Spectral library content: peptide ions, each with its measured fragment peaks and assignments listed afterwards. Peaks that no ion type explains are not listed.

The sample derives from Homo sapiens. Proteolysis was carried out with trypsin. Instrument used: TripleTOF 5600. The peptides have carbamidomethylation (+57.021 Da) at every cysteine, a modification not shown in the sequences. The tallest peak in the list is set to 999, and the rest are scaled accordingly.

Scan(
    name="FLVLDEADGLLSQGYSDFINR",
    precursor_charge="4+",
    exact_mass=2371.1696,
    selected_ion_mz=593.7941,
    peak_list={
    261.160: (396, "b2+"),
    402.246: (304, "y3+"),
    549.311: (975, "y4+"),
    588.336: (220, "b5+"),
    664.340: (632, "y5+"),
    717.374: (343, "b6+"),
    751.373: (999, "y6+"),
    971.457: (638, "y8+"),
    1099.501: (219, "y9+"),
    1186.552: (546, "y10+")
}
)
Reliability: firm, 99%

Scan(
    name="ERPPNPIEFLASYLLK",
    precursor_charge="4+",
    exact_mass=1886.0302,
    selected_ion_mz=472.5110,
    peak_list={
    86.098: (267, "immonium L/I"),
    260.193: (240, "y2+"),
    340.189: (320, "int(PIE)"),
    365.189: (240, "b3-H2O+"),
    373.282: (294, "y3+"),
    402.723: (141, "b7++"),
    458.241: (214, "b8-H2O++"),
    467.247: (400, "b8++"),
    536.343: (614, "y4+"),
    540.779: (587, "b9++"),
    623.382: (999, "y5+"),
    694.411: (699, "y6+"),
    807.501: (267, "y7+"),
    915.464: (294, "b8-H2O+"),
    933.482: (240, "b8+"),
    1083.630: (114, "y9+")
}
)
Reliability: firm, 99%

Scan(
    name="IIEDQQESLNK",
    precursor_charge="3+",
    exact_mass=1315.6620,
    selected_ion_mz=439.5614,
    peak_list={
    86.098: (513, "immonium L/I"),
    147.112: (207, "y1+"),
    199.180: (445, "a2+"),
    227.175: (376, "b2+"),
    243.135: (150, "int(IE)"),
    244.129: (251, "y2-NH3+"),
    261.159: (377, "y2+"),
    356.217: (128, "b3+"),
    374.236: (166, "y3+"),
    461.272: (999, "y4+"),
    471.240: (140, "b4+"),
    572.305: (246, "y5-H2O+"),
    590.325: (306, "y5+"),
    710.344: (123, "b6-NH3+"),
    727.368: (150, "b6+")
}
)
Reliability: firm, 99%